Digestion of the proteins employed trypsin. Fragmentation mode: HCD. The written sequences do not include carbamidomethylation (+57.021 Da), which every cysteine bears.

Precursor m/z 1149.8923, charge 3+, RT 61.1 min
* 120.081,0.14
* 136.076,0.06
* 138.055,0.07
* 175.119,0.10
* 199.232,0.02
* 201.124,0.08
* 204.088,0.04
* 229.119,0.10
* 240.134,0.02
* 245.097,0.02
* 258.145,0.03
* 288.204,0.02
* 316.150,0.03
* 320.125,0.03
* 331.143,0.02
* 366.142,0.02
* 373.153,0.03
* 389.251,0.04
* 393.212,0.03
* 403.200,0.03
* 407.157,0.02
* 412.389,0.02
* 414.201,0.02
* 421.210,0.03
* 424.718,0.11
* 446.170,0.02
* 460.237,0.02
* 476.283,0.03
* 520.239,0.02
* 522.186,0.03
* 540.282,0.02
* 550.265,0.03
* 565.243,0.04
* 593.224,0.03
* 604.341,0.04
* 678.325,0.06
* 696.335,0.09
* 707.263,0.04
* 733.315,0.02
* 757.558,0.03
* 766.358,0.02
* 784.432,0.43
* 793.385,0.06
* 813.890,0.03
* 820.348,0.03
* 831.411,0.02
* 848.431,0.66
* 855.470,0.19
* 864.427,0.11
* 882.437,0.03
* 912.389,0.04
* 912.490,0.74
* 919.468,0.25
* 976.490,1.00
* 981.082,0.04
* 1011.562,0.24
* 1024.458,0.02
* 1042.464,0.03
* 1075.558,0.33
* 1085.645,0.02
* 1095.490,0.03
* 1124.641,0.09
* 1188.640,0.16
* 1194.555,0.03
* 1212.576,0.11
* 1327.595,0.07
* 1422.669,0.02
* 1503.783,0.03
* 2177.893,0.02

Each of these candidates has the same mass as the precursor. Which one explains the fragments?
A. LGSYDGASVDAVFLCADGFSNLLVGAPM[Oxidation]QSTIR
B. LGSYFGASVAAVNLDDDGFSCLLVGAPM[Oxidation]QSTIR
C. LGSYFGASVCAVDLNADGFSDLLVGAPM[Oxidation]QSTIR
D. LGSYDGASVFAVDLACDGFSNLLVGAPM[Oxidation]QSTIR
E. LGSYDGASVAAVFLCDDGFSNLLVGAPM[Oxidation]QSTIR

C = LGSYFGASVCAVDLNADGFSDLLVGAPM[Oxidation]QSTIR.

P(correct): 99%
Fragment ions: y1 (175.119), y2 (288.204), y3 (389.251), y4 (476.283), y5 (604.341), y7 (848.431), y7(2+) (424.718), y8 (919.468), y8(2+) (460.237), y9 (976.490), y10 (1075.558), y11 (1188.640), y14 (1503.783), b3 (258.145), b4 (421.210), b7 (696.335), b9 (882.437), b10 (1042.464), b12 (1212.576), b13 (1327.595), y7-64 (784.432), y7-17 (831.411), y8-64 (855.470), y9-64 (912.490), y10-64 (1011.562), y11-64 (1124.641), b3-18 (240.134), b4-18 (403.200), b5-18 (550.265), b7-18 (678.325), b9-18 (864.427), b10-18 (1024.458), b11-18 (1095.490), b12-18 (1194.555), b14-18 (1422.669), a4 (393.212), internal DL-28 (201.124), internal DL (229.119), internal PM[Oxidation] (245.097), internal SDL (316.150), internal DGF (320.125), internal VCA (331.143), internal PM[Oxidation]Q (373.153), internal DGFS (407.157), internal DLNA (414.201), internal CAVD (446.170), imm. F (120.081), imm. Y (136.076)